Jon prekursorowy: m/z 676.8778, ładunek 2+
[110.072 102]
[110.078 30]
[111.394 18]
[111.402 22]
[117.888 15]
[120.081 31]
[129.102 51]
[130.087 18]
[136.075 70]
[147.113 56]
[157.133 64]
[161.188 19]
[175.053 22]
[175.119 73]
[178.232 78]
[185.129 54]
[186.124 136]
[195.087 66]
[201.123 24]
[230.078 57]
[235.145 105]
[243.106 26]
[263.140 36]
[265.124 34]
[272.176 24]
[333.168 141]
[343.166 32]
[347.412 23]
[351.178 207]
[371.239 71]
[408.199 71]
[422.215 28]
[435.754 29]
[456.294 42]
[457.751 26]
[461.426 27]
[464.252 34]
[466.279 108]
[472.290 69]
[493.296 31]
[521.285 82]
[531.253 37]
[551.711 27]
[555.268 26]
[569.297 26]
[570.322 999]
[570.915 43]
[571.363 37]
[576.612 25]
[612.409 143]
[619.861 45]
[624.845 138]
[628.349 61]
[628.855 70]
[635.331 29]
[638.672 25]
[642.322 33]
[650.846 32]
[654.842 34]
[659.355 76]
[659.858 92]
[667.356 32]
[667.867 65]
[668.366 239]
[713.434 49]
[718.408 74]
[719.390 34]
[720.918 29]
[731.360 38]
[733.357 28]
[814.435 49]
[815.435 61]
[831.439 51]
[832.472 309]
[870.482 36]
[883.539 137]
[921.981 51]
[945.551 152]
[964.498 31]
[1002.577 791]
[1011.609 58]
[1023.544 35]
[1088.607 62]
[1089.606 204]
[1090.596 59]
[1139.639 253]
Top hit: NVHGINFVTPVR - 99%
Theoretical neutral mass: 1351.7361 Da
Precursor error: +3.7 ppm
Matched intensity: 57%
Bond coverage: 10 of 11
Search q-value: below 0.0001
Annotated peaks: Imm-H at 110.072, Imm-F at 120.081, y1 at 175.119, a2 at 186.124, int HG at 195.087, int VT at 201.123, b3-H2O at 333.168, b3 at 351.178, y3 at 371.239, b4 at 408.199, int HGIN at 422.215, y4 at 472.290, b5 at 521.285, y10++ at 570.322, y5 at 571.363, y11++ at 619.861, b6 at 635.331, p-H2O++ at 667.867, p-NH3++ at 668.366, y7-NH3 at 815.435, y7 at 832.472, y8 at 945.551, b9-H2O at 964.498, y9 at 1002.577, y10 at 1139.639

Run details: Proteolytic enzyme: trypsin. The instrument in this experiment was Orbitrap Fusion Lumos; ions were fragmented by HCD.